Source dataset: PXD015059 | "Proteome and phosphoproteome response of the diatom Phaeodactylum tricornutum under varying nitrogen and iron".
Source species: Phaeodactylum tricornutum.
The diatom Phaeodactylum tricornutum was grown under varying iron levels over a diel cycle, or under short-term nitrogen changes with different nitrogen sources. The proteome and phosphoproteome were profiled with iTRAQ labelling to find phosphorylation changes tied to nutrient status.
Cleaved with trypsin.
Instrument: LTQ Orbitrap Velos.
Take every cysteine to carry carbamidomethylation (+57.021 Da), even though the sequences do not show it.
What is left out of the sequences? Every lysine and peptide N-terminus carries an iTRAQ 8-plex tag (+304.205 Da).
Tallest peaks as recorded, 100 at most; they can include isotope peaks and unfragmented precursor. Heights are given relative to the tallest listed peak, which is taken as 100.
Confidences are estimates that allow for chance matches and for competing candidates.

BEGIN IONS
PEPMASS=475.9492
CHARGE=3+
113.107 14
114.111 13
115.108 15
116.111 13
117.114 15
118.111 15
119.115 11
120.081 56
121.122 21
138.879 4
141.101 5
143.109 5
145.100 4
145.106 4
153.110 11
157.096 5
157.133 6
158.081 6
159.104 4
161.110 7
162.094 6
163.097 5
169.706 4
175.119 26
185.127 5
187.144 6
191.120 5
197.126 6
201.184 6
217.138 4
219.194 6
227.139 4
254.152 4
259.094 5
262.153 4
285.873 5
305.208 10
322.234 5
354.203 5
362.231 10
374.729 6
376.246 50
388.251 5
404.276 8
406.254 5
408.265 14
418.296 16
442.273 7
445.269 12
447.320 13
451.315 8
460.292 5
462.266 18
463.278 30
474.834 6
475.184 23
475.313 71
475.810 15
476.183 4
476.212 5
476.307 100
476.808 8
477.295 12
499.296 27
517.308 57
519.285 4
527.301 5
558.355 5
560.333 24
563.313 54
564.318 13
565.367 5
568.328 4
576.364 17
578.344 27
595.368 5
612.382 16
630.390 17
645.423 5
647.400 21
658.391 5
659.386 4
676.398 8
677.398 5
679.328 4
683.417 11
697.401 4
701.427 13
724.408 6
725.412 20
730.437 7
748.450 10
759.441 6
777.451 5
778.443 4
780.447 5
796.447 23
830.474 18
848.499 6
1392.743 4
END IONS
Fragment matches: 175.119 (y(1) +R) | 460.292 (y(4) +TLA) | 517.308 (y(5) +G) | 630.390 (y(6) +I) | 701.427 (y(7) +A) | 848.499 (y(8) +F) | 406.254 (b(1) +T) | 578.344 (b(3) +AT) | 725.412 (b(4) +F) | 796.447 (b(5) +A) | 442.273 (y(4)-H2O) | 499.296 (y(5)-H2O) | 612.382 (y(6)-H2O) | 683.417 (y(7)-H2O) | 830.474 (y(8)-H2O) | 560.333 (b(3)-H2O) | 778.443 (b(5)-H2O) | 113.107 (reporter ion) | 114.111 (reporter ion) | 115.108 (reporter ion) | 116.111 (reporter ion) | 117.114 (reporter ion) | 118.111 (reporter ion) | 119.115 (reporter ion) | 121.122 (reporter ion)
Putative peptide: TATFAIGTLAR, 0.99
PTMs: only the fixed ones; Monoisotopic mass: 1424.8294 Da; Precursor error: -2.6 ppm; Intensity explained: 33%; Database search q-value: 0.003; Precursor neutral mass: 1424.826 Da